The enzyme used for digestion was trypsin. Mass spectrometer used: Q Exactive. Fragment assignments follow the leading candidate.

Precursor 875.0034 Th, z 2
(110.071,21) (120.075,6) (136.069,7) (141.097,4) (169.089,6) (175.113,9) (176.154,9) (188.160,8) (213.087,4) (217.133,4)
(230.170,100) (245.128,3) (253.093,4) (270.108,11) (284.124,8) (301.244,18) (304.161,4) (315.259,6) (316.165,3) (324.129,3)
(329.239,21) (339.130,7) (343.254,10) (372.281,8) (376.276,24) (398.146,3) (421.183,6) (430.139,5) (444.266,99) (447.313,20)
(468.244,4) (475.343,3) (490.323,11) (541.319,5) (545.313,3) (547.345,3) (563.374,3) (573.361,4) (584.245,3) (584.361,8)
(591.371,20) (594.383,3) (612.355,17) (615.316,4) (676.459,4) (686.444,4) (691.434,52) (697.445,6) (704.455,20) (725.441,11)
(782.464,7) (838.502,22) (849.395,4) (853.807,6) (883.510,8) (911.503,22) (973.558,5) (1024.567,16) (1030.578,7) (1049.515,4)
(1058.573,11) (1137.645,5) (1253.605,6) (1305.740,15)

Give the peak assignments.
m/z 230.170: intact tag
m/z 444.266: b(2)
m/z 691.434: y(4)
m/z 376.276: y(1)
m/z 911.503: b(7)
m/z 838.502: y(5)
m/z 329.239: b(1)
m/z 447.313: y(2)
m/z 301.244: a(1)
m/z 612.355: b(4)
m/z 1024.567: y(7)
m/z 1305.740: y(10)
m/z 725.441: b(5)
m/z 1058.573: b(8)
m/z 883.510: a(7)
m/z 284.124: internal DPA
m/z 584.361: a(4)
m/z 782.464: b(6)
m/z 1030.578: a(8)
m/z 697.445: a(5)
m/z 541.319: b(3)
m/z 1137.645: y(8)
m/z 615.316: internal PALGEF
m/z 213.087: internal DP
m/z 468.244: internal PALGE
m/z 217.133: internal FP-CO
m/z 594.383: y(3)
m/z 245.128: internal FP
m/z 316.165: internal PFA

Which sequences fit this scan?
  (tmt)-VDPALGEFPFAK(tmt) | 0.99

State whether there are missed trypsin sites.
Missed cleavages: none.